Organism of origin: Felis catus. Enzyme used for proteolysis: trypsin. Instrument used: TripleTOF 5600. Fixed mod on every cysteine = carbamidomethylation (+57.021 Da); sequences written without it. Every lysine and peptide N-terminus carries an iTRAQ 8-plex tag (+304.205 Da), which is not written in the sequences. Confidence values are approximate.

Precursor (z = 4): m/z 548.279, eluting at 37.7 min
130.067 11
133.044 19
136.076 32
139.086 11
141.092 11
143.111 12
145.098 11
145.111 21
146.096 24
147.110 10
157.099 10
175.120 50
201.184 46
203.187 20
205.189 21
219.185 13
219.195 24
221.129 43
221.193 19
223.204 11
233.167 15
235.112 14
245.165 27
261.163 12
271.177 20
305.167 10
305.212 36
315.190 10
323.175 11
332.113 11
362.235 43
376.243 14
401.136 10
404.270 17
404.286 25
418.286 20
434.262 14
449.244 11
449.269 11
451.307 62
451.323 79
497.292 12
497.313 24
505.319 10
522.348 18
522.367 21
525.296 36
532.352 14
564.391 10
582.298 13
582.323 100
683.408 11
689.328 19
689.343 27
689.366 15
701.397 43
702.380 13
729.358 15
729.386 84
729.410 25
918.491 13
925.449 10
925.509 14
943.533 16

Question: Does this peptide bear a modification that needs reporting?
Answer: No modifications to list.

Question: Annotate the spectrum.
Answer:
y1 +K: 451.323
y2 +A: 522.348
b1 +G: 362.235
b2 +Y: 525.296
b3 +G: 582.323
b4 +F: 729.386
b6 +IT: 943.533
b6-H2O: 925.509
a4: 701.397
imm(C(cam)): 133.044
imm(Y): 136.076
cleaved tag: 305.212

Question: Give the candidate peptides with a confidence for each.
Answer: {"GYGFITFSDSECAK": 0.99}

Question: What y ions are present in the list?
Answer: y1 and y2.